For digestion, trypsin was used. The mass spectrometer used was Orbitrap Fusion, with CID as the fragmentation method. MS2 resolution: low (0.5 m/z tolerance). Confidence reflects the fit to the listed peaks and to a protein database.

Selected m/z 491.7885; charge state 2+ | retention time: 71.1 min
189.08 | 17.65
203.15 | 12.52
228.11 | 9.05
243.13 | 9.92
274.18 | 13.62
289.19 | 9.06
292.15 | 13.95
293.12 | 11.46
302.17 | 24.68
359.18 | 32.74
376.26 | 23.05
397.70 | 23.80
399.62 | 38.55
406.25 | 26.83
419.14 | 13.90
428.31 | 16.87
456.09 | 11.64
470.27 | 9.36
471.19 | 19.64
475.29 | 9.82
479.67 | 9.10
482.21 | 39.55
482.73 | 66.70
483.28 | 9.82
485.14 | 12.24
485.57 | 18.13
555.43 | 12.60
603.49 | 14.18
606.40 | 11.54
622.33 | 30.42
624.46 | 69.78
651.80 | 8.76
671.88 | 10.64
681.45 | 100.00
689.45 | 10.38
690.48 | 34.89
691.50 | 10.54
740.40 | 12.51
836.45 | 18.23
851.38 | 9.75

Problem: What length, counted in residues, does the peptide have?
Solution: 10 residues long.

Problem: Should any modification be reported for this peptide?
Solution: No, none.

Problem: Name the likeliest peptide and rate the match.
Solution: MGIGPVPAIK - near certain

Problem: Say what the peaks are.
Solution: 189.08: b2; 274.18: a3; 302.17: b3; 359.18: b4; 428.31: y4; 456.09: b5; 482.73: prec-H2O 2+; 555.43: b6; 624.46: y6; 681.45: y7; 836.45: b9

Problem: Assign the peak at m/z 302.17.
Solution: m/z 302.17 is labelled b3, which refers to the first 3 residues (MGI), charge 1+.

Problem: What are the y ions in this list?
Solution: y4, y6 and y7.